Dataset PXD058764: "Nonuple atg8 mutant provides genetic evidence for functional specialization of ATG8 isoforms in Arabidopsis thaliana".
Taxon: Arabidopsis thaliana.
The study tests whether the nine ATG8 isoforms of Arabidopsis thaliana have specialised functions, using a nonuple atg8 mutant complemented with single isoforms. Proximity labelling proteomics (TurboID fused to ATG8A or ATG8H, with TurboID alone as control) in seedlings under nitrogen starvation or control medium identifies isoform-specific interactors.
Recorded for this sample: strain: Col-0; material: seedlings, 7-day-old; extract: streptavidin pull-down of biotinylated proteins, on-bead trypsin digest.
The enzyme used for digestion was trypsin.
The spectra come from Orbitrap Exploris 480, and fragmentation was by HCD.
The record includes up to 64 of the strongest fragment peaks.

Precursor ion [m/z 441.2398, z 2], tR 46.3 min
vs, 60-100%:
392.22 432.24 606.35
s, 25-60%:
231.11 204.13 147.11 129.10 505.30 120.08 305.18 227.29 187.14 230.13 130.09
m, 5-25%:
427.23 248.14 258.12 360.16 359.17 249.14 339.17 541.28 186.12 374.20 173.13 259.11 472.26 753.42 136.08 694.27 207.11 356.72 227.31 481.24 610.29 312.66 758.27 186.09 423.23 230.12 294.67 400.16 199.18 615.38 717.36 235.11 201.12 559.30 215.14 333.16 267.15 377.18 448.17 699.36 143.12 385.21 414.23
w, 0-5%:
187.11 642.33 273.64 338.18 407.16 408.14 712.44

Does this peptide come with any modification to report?
Modifications to report: none.

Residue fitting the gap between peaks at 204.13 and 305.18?
The gap equals 101.05 and corresponds to threonine (T), which has a residue mass of 101.05.

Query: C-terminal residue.
Lysine, written K.

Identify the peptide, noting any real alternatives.
QFTLSTGK [99%]

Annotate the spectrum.
m/z 120.08: Imm-F
m/z 129.10: y1-H2O
m/z 130.09: y1-NH3
m/z 147.11: y1
m/z 173.13: int(LS-CO)
m/z 186.12: y2-H2O
m/z 187.11: y2-NH3
m/z 187.14: int(TL-CO)
m/z 201.12: int(LS)
m/z 204.13: y2
m/z 215.14: int(TL)
m/z 248.14: a2
m/z 258.12: b2-H2O
m/z 259.11: b2-NH3
m/z 294.67: y6-H2O++
m/z 305.18: y3
m/z 359.17: b3-H2O
m/z 360.16: b3-NH3
m/z 374.20: y4-H2O
m/z 377.18: b3
m/z 392.22: y4
m/z 432.24: prec-H2O++
m/z 472.26: b4-H2O
m/z 505.30: y5
m/z 606.35: y6
m/z 717.36: b7-H2O
m/z 753.42: y7

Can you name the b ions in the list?
b3.